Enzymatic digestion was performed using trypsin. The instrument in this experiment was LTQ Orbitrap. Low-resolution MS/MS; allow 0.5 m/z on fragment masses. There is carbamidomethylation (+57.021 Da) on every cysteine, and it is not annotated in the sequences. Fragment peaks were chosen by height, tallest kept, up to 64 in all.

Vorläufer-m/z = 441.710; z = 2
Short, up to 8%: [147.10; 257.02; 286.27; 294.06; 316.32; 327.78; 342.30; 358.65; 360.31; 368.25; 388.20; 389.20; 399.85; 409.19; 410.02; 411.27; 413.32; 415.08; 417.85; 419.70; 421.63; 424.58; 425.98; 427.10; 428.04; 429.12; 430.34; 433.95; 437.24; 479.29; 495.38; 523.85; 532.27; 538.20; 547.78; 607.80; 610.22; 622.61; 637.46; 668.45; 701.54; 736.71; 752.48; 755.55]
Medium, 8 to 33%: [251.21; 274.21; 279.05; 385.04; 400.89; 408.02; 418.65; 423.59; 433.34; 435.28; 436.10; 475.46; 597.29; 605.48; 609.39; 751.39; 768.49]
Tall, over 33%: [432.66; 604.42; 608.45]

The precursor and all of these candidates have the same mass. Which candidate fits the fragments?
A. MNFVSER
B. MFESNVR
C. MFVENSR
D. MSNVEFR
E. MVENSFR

Choice B (MFESNVR).

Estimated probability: 95%
Fragment annotation: 604.42: y5; 432.66: precursor-H2O 2+; 251.21: a2; 279.05: b2; 751.39: y6; 475.46: y4; 605.48: y5 isotope; 408.02: b3; 274.21: y2; 752.48: y6 isotope; 388.20: y3; 409.19: b3 isotope